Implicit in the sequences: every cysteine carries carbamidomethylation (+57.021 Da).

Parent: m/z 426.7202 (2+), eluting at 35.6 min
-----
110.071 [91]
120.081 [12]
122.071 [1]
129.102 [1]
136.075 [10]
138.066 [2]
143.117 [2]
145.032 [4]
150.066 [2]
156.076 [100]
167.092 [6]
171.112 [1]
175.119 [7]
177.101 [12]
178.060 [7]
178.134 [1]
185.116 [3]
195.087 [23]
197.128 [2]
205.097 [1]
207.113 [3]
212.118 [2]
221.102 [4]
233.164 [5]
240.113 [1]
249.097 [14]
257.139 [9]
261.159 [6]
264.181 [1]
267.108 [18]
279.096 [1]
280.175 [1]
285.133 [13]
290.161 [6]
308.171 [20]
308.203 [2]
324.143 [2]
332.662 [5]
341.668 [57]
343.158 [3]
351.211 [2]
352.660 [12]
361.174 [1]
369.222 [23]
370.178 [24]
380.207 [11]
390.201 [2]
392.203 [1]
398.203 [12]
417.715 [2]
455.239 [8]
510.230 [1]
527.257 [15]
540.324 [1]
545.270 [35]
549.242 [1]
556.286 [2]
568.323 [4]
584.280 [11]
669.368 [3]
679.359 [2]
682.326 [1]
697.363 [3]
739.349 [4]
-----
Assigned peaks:
156.076 y1
398.203 y3
545.270 y4
682.326 y5
341.668 y5(2+)
739.349 y6
370.178 y6(2+)
171.112 b2
308.171 b3
455.239 b4
568.323 b5
697.363 b6
138.066 y1-18
267.108 y2-18
527.257 y4-18
332.662 y5-18(2+)
361.174 y6-18(2+)
290.161 b3-18
679.359 b6-18
143.117 a2
280.175 a3
540.324 a5
669.368 a6
417.715 prec-18(2+)
167.092 GH-28 internal
195.087 GH internal
233.164 FL-28 internal
257.139 HF-28 internal
261.159 FL internal
285.133 HF internal
390.201 FLE internal
110.071 imm. H
120.081 imm. F
Shortlist:
1. LGHFLEH - 0.99
Molecular formula: C40H57N11O10 | Precursor error: -3.7 ppm | Explained intensity: 77% | Protein: D-2-hydroxyglutarate dehydrogenase, mitochondrial (D2HGDH, Q8N465) | Protein positions: 354-360 | Order taken from the database: none

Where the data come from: This one is from Homo sapiens. Fragmented using HCD.